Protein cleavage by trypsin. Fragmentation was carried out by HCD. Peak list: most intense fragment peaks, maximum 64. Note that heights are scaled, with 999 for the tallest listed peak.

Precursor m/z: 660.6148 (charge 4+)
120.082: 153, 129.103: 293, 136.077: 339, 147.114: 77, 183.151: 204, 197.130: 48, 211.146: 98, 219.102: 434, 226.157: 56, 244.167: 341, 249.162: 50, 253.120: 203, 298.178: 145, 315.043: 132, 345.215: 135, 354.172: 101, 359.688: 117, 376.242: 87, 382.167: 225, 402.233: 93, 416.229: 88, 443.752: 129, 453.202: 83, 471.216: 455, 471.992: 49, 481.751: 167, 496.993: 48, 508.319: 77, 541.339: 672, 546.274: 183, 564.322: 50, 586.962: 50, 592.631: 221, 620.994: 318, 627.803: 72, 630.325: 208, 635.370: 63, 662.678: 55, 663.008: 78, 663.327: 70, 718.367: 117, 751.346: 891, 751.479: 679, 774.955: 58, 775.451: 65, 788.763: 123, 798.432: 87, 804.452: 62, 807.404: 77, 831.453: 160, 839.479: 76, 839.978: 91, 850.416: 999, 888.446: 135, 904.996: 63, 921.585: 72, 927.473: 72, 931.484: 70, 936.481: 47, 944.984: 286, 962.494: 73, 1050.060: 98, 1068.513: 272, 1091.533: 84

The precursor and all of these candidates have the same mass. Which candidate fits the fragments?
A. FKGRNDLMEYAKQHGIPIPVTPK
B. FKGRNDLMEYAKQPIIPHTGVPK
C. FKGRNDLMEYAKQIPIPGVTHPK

Answer: A
Matched b and y ions per candidate: 27 for A, 16 for B and 16 for C.

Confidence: 99%
Ions assigned: 120.082 is F immonium, 129.103 is y1-H2O, 136.077 is Y immonium, 147.114 is y1, 183.151 is IP-CO internal, 197.130 is PV internal, 211.146 is IP internal, 226.157 is y2-H2O, 244.167 is y2, 298.178 is PVT internal, 345.215 is y3, 359.688 is b6++, 376.242 is y7++, 416.229 is b7++, 481.751 is b8++, 508.319 is PIPVT internal, 541.339 is y5, 546.274 is b9++, 592.631 is b15+++, 627.803 is b10++, 630.325 is b16+++, 662.678 is b17+++, 663.008 is b17+++ iso1, 663.327 is b11++, 718.367 is b6, 751.479 is y7, 774.955 is y14++, 775.451 is y14++ iso1, 788.763 is y21+++, 831.453 is b7, 839.479 is y15++, 839.978 is y15++ iso1, 888.446 is b15++, 904.996 is y16++, 921.585 is y9, 936.481 is b16-NH3++, 944.984 is b16++, 962.494 is b8, 1050.060 is b18++, 1091.533 is b9